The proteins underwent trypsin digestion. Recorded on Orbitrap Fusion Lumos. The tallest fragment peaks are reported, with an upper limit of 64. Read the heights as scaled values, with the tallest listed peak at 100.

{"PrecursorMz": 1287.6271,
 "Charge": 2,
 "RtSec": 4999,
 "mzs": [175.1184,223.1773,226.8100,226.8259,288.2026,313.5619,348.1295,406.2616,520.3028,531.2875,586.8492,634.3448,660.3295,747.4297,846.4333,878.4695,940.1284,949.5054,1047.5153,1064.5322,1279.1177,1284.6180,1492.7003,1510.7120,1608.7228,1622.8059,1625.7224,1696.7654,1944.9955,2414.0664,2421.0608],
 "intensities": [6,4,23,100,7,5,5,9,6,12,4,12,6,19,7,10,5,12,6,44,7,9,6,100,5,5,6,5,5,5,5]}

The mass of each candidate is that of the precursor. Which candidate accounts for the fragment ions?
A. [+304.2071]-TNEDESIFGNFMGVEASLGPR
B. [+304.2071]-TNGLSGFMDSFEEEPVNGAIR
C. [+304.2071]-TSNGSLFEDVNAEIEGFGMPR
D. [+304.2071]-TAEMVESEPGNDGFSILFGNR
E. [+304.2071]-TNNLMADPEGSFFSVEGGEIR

E. Matched fragment ions of the b and y series: 3 for A, 4 for B, 3 for C, 2 for D and 15 for E.

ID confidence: confident, 99%
Fragment ions: y14+ (1510.7120), b7+ (1064.5322), b4+ (747.4297), b3+ (634.3448), b6+ (949.5054), y5+ (531.2875), b5+ (878.4695), y12+ (1284.6180), b1+ (406.2616), y2+ (288.2026), y8+ (846.4333), precursor-NH3++ (1279.1177), y1+ (175.1184), y6+ (660.3295), y14-H2O+ (1492.7003), b7-NH3+ (1047.5153), b2+ (520.3028), y16+ (1696.7654), y15-NH3+ (1608.7228)